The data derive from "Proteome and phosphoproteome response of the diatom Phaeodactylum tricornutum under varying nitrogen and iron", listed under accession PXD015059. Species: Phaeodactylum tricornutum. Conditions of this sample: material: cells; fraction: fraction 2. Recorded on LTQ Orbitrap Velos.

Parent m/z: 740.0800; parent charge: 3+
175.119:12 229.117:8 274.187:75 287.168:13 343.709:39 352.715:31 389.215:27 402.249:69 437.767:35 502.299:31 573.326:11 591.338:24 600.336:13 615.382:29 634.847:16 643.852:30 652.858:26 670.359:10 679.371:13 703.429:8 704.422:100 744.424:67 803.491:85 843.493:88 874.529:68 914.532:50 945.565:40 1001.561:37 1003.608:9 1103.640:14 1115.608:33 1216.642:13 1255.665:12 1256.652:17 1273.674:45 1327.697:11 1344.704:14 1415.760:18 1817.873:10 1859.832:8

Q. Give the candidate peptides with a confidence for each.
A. {"(itraq8)-NATLVAAGTNSAVELLDVR": "99%"}

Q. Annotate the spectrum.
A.
704.42 b4
843.49 y7
803.49 b5
274.19 y2
874.53 b6
744.42 y6
914.53 y8
1273.67 y12
945.57 b7
1001.56 y9
1115.61 y10
502.30 y4
615.38 y5
389.22 y3
591.34 b3
1415.76 y14
1256.65 y12-NH3
1103.64 b9
1344.70 y13
1216.64 y11
175.12 y1
1255.67 y12-H2O
1327.70 y13-NH3
573.33 b3-H2O
229.12 internal-VE

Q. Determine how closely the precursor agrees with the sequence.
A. The calculated m/z is 740.0830, so the error is -4.1 ppm.